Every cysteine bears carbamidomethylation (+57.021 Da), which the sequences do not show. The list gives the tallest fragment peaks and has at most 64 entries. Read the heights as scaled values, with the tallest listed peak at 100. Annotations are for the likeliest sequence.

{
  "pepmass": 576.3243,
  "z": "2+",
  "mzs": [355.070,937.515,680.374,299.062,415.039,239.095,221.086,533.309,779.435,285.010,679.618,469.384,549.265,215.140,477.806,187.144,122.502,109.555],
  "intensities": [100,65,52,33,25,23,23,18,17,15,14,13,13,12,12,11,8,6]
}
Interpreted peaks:
533.309 → y5
680.374 → y6
779.435 → y7
937.515 → y9
215.140 → b2
187.144 → a2
What it could be:
- LTSAVFSLASR	0.90
Mods: none; Chemical formula: C51H86N14O16; Precursor mass error: -0.5 ppm; Cleavages seen: 4 of 10; From protein: GH08677p (nmd, Q9VL02); Protein positions: 179-189; Taxon: Drosophila melanogaster; Observed mass: 1150.634 Da; Order not fixed by the main ion series: L1-T2, S3-A4, S7-R11

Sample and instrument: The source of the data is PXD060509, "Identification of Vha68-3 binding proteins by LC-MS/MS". Species sampled: Drosophila melanogaster. Digestion: trypsin. Recorded on Orbitrap Fusion Lumos. Fragment peaks have been charge-reduced to 1+ wherever their charge could be determined.